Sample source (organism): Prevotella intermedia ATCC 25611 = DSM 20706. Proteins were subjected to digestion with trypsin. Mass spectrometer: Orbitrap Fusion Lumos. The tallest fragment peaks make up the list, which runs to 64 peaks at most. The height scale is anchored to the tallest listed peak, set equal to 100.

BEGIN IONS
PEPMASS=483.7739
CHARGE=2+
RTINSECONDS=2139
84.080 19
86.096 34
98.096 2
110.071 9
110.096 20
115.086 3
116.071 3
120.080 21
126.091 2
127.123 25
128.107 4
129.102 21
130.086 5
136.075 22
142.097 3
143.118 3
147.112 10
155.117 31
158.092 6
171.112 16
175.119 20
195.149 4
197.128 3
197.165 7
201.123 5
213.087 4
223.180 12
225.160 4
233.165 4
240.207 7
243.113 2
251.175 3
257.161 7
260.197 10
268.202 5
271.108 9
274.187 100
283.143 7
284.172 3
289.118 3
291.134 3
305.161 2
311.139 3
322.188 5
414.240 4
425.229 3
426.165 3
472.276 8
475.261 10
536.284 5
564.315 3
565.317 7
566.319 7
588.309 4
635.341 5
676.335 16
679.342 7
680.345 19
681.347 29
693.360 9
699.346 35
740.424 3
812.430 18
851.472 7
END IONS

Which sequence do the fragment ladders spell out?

The uncharged mass of the precursor at m/z 483.7739 (2+) is 965.533 Da.

Beginning at water plus a proton (19.018), read the y ions from the C-terminus:
y1 175.119: +156.101 = R
y2 274.187: +99.068 = V
y4 536.284: +262.097 = a gap that may be D + F, or M + M (this step gives no order)
y5 699.346: +163.062 = Y
y6 812.430: +113.084 = L/I
Gap between the last y ion and the whole peptide (MH+): 154.11 = K with the terminal +26.02

Beginning at a proton (1.007), read the b ions from the N-terminus:
b1 155.117: +154.110 = K with the terminal +26.02
b2 268.202: +113.085 = L/I
b ion 693.360: +425.158 = a gap, not read here
Remainder from the last b ion to MH+ minus water: 255.17 = a gap that may be R + V (this step gives no order)

Result: [+26.0157]-KLY[262.097]VR, incomplete where a mass is shown. Leu and Ile weigh the same, so both are written L.

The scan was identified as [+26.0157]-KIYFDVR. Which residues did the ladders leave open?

262.097 Da is FD, whose residues add up to 262.095.
Total: 965.533 Da calculated, 965.533 Da from the precursor.

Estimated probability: 90%
Fragment ions:
84.08: K-NH3 immonium
86.10: L/I immonium
120.08: F immonium
127.12: a1
136.08: Y immonium
155.12: b1
158.09: y1-NH3
175.12: y1
240.21: a2
251.18: b2-NH3
257.16: y2-NH3
268.20: b2
274.19: y2
283.14: YF-CO internal
311.14: YF internal
414.24: b3-NH3
426.17: YFD internal
475.26: precursor-NH3++
536.28: y4
676.34: b5-NH3
693.36: b5
699.35: y5
812.43: y6